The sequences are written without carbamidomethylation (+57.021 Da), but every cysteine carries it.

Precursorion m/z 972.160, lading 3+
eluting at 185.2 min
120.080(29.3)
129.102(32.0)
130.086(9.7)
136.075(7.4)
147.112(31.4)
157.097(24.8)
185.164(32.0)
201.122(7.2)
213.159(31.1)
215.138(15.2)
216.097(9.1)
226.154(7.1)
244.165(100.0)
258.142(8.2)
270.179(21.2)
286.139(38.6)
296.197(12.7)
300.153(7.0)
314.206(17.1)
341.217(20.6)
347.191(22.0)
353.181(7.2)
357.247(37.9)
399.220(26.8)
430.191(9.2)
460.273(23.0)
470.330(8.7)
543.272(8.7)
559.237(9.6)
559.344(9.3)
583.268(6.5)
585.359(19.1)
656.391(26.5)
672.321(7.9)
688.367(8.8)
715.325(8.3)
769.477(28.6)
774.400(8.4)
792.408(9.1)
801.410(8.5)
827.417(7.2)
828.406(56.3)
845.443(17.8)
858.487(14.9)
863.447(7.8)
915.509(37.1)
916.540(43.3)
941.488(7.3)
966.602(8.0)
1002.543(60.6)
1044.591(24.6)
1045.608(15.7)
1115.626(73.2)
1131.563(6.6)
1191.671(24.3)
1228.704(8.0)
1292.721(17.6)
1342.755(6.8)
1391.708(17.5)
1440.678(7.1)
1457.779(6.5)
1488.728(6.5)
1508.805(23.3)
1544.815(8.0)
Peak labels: 147.112 y1 +K; 244.165 y2 +P; 357.247 y3 +L; 470.330 y4 +I; 585.359 y5 +D; 656.391 y6 +A; 769.477 y7 +L; 916.540 y8 +F; 1044.591 y9 +Q; 1191.671 y10 +F; 1292.721 y11 +T; 1508.805 y13 +SE; 213.159 b2 +VL; 314.206 b3 +T; 792.408 b7; 863.447 b8 +A; 129.102 y1-18; 130.086 y1-17; 226.154 y2-18; 296.197 b3-18; 774.400 b7-18; 845.443 b8-18; 1131.563 b11-18; 185.164 a2; 215.138 int LT; 216.097 int NT; 300.153 int DLA; 120.080 immonium F; 136.075 immonium Y
Peptide: VLTYSDLANTAQQSETFQFLADILPK as its M+1 isotope
Probability correct: 30%
Next best: VLTYSDLANTAQ(+0.98)QSETFQFLADILPK, probability 30%; VLTYSDLANTAQQ(+0.98)SETFQFLADILPK, probability 25%
Source protein: Chromatin accessibility complex protein 1 (CHRAC1, Q9NRG0) | Protein positions: 71-96

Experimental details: Sample source (organism): Homo sapiens. Conditions of this sample: run type: fraction series; strain: HEK293; material: cells; dose: 1 mg peptide; fraction: 01. For digestion, trypsin was used. Fragmentation = HCD.